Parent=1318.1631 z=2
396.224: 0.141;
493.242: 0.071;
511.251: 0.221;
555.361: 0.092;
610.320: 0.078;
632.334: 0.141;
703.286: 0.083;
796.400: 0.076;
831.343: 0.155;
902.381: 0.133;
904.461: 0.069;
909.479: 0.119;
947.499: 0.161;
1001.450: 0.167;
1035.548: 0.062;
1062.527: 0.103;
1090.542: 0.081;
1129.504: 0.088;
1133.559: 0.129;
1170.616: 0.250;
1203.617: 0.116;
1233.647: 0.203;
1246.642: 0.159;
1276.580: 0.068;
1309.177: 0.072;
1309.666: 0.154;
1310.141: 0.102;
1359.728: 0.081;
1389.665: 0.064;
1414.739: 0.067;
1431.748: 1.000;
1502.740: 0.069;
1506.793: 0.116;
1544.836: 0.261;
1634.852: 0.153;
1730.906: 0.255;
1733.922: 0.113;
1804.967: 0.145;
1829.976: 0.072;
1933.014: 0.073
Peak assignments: 632.334 (y6), 703.286 (b5), 831.343 (b6), 902.381 (b7), 947.499 (y9), 1001.450 (b8), 1035.548 (y19^2+), 1062.527 (y10), 1129.504 (b9), 1133.559 (y11), 1246.642 (y12), 1276.580 (b10), 1359.728 (y13), 1389.665 (b11), 1502.740 (b12), 1506.793 (y14), 1634.852 (y15), 1733.922 (y16), 1804.967 (y17), 1933.014 (y18)
Possible peptides: {"YIC(cam)EHQAVQFLLADMAIGVETAR": 0.90}
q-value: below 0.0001
Organism: Nematostella vectensis
Precursor neutral mass: 2634.312 Da
Residues the ladder does not order: Y1-E4, M15-I17, G18-R23
Apparently also in the isolation window: FFPGIQDVWLPTPSWGNHGPILR, 2+, precursor 1317.69. Ions: 555.361 (y5), 1203.617 (b10), 1233.647 (y11), 1431.748 (y13), 1544.836 (y14), 1730.906 (y15), 1829.976 (y16)

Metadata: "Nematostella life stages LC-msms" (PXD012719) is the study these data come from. Sample: Nematostella vectensis. Protease: trypsin. The spectra come from Q Exactive, and fragmentation was by HCD.